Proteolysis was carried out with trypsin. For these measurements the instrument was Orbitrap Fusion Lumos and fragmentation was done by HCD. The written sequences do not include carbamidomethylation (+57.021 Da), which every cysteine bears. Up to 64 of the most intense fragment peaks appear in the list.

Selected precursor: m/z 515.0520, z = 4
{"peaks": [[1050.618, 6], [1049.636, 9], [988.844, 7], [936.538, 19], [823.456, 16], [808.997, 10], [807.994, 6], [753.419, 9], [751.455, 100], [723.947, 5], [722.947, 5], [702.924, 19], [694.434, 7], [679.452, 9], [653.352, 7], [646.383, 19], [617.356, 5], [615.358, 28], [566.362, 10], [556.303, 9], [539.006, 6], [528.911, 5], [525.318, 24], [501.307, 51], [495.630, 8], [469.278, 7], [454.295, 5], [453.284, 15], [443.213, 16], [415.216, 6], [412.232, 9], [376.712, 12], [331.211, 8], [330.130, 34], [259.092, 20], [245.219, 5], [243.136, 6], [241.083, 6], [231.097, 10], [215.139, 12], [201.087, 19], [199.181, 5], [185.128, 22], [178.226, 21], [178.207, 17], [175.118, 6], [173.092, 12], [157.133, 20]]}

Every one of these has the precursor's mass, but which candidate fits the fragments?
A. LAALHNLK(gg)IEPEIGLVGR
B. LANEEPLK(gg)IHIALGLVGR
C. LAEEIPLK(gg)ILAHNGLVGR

C: LAEEIPLK(gg)ILAHNGLVGR. The b and y ion matches total 4 for A, 4 for B and 19 for C.

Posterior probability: 99%
Fragment annotation: 175.118 [y1+] | 331.211 [y3+] | 501.307 [y5+] | 615.358 [y6+] | 376.712 [y7++] | 823.456 [y8+] | 412.232 [y8++] | 936.538 [y9+] | 1049.636 [y10+] | 525.318 [y10++] | 646.383 [y11++] | 702.924 [y12++] | 751.455 [y13++] | 807.994 [y14++] | 539.006 [y14+++] | 185.128 [b2+] | 443.213 [b4+] | 556.303 [b5+] | 653.352 [b6+] | 157.133 [a2+] | 415.216 [a4+] | 173.092 [int. AE-CO] | 201.087 [int. AE] | 215.139 [int. EI-CO] | 231.097 [int. EE-CO] | 241.083 [int. EE-H2O] | 243.136 [int. EI] | 259.092 [int. EE] | 330.130 [int. AEE] | 453.284 [int. PLK(gg)] | 679.452 [int. PLK(gg)IL]